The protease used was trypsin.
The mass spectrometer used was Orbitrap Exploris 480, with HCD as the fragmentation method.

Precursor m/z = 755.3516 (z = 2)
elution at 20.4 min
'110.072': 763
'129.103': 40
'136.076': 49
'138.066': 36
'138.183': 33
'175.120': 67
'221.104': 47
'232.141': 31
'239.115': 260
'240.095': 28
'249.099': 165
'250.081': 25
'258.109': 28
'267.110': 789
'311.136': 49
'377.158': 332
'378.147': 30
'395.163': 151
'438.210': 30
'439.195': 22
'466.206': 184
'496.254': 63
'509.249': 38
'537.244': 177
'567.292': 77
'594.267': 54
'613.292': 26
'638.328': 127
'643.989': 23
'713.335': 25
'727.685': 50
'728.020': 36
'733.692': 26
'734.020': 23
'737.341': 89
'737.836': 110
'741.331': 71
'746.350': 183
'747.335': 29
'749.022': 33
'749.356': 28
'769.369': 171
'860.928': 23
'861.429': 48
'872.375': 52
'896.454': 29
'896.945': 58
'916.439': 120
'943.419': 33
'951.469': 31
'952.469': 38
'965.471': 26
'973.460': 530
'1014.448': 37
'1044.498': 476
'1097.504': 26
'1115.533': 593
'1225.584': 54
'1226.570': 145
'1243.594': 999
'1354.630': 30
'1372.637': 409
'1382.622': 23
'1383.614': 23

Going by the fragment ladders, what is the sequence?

With m/z 755.3516 and charge 2+, the precursor has a neutral mass of 1508.689 Da.

y fragments, read from the C-terminus, starting with one water and one proton (19.018):
y1 175.120: +156.102 = R
y2 232.141: +57.021 = G
y4 496.254: +264.113 = perhaps T + Y (order unknown)
y5 567.292: +71.038 = A
y6 638.328: +71.036 = A
y7 769.369: +131.041 = M
y8 916.439: +147.070 = F
y9 973.460: +57.021 = G
y10 1044.498: +71.038 = A
y11 1115.533: +71.035 = A
y12 1243.594: +128.061 = Q
y13 1372.637: +129.043 = E
Taking the last y ion from MH+ leaves 137.06 = H

Reading from the N-terminal end, the b series starts at a proton (1.007):
b2 267.110: +266.103 = perhaps E + H (order unknown)
b4 466.206: +199.096 = perhaps A + Q (order unknown)
b5 537.244: +71.038 = A
b6 594.267: +57.023 = G
b7 741.331: +147.064 = F
b8 872.375: +131.044 = M
b9 943.419: +71.044 = A
b10 1014.448: +71.029 = A

So far the sequence reads HEQAAGFMAA<264.113>GR, with masses in place of the unread parts.

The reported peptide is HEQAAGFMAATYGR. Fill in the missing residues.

264.113 Da is TY, whose residues add up to 264.111.
Its calculated mass is 1508.683 Da, and the precursor gives 1508.689.

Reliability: 0.99
Assignments:
mz,ion
110.07,Imm-H
136.08,Imm-Y
175.12,y1
232.14,y2
239.12,a2
249.10,b2-18
258.11,int(EQ)
267.11,b2
377.16,b3-18
438.21,a4
466.21,b4
496.25,y4
509.25,a5
537.24,b5
567.29,y5
594.27,b6
613.29,y12-18(2+)
638.33,y6
713.34,a7
741.33,b7
746.35,precursor-18(2+)
769.37,y7
872.38,b8
916.44,y8
943.42,b9
973.46,y9
1014.45,b10
1044.50,y10
1115.53,y11
1225.58,y12-18
1226.57,y12-17
1243.59,y12
1354.63,y13-18
1372.64,y13